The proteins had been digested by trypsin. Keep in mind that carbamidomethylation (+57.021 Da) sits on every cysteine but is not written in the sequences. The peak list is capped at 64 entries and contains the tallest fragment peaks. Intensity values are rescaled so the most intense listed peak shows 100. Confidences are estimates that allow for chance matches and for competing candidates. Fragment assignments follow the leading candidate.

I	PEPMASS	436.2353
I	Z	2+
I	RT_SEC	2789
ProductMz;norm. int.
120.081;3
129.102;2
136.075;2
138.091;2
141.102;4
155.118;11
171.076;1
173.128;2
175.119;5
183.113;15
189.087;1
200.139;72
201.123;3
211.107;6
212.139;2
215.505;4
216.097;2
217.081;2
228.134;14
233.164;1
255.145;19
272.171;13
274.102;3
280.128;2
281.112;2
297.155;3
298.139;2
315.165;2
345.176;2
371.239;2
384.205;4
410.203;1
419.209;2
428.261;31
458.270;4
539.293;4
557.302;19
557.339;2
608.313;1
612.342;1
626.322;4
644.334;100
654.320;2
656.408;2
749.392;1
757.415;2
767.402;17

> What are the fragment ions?
644.334 y6 | 200.139 a2 | 428.261 y4 | 557.302 y5 | 255.145 y2-NH3 | 183.113 int(LS-H2O) | 228.134 b2 | 272.171 y2 | 211.107 b2-NH3 | 175.119 y1 | 539.293 y5-H2O | 626.322 y6-H2O | 297.155 b3-H2O | 274.102 int(SEG) | 201.123 int(LS) | 757.415 y7 | 173.128 int(LS-CO) | 217.081 int(SE) | 315.165 b3 | 298.139 b3-NH3 | 371.239 y3 | 189.087 int(SE-CO)

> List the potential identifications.
NLSEGVPR (prob. 99%)

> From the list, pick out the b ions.
b2 and b3.

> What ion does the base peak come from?
m/z 644.334: y6, the last 6 residues (SEGVPR), charge 1+.

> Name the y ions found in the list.
y1, y2, y3, y4, y5, y6 and y7.